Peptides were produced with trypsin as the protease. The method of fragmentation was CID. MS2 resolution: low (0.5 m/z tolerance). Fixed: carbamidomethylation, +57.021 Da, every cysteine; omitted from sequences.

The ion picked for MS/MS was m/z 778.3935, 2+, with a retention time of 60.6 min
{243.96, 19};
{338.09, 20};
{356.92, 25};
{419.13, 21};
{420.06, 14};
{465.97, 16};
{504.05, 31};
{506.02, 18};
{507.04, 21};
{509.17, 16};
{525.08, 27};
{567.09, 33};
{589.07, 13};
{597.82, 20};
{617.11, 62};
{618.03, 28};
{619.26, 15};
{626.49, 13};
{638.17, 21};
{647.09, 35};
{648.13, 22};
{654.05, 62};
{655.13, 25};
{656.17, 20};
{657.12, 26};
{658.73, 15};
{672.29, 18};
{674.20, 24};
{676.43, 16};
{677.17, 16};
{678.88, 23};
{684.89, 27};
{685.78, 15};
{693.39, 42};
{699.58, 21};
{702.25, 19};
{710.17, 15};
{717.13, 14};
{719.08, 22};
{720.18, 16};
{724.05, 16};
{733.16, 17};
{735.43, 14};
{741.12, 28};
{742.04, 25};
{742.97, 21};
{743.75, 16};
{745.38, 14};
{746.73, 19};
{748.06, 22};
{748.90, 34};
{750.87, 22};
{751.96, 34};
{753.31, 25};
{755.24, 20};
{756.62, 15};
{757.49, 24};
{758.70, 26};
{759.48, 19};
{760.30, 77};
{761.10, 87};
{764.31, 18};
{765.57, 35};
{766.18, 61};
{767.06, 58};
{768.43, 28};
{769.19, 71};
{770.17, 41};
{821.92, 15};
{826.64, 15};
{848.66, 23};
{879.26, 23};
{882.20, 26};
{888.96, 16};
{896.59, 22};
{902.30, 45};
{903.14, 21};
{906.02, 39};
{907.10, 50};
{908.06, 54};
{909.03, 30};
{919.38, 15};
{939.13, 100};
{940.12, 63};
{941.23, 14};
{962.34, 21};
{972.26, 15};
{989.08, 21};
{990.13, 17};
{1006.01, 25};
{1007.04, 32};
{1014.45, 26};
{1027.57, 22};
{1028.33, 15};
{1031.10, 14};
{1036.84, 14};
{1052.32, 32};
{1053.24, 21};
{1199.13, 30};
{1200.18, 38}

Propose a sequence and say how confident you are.
DQIFIGDISTQYR
Assignment confidence: secure, 99%

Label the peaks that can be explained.
338.09 → y2
465.97 → y3
567.09 → y4
654.05 → y5
882.20 → y7
939.13 → y8
1052.32 → y9
243.96 → b2
356.92 → b3
504.05 → b4
617.11 → b5
674.20 → b6
902.30 → b8
972.26 → b9-17
769.19 → parent-18(2+)
618.03 → b5 13C
655.13 → y5 13C
903.14 → b8 13C
940.12 → y8 13C
1053.24 → y9 13C

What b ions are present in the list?
b2, b3, b4, b5, b6 and b8.

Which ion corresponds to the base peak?
Assignment for m/z 939.13: y8, i.e. the last 8 residues (GDISTQYR), charge 1+.

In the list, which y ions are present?
y2, y3, y4, y5, y7, y8 and y9.